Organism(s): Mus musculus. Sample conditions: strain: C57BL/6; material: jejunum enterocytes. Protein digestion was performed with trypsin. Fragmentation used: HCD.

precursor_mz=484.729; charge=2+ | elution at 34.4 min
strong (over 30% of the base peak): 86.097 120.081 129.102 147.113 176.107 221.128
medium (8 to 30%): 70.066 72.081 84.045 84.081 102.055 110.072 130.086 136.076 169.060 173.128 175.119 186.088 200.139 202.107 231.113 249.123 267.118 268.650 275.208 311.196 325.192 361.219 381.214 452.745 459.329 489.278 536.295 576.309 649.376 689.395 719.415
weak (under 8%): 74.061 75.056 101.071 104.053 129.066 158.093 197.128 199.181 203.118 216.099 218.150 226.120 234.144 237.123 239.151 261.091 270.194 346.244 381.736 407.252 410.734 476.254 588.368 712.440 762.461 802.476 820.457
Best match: GQEC[Carbamidomethyl]IFSK
Certainty: highly likely
Molecular formula: C41H65N11O14S; Calculated mass: 967.4433 Da; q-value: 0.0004; Source protein: Protein LRATD1 (Lratd1, Q9D650); Organism: Mus musculus; Measured neutral mass: 967.443 Da
Peak annotations: y1 (147.113), y2 (234.144), y3 (381.214), b2 (186.088), y1-H2O (129.102), y1-NH3 (130.086), b2-NH3 (169.060), a2 (158.093), imm E-H2O (84.045), imm K-NH3 (84.081), imm L/I (86.097), imm Q (101.071), imm E (102.055), imm F (120.081)
Further peaks fit a co-eluting peptide: LRHEILLSQSVR, charge 3, m/z 484.29; its peaks: y1 (175.119), b2 (270.194), y3 (361.219), b3 (407.252), y4 (489.278), b4 (536.295), y5 (576.309), b5 (649.376), y6 (689.395), b6 (762.461), y7 (802.476)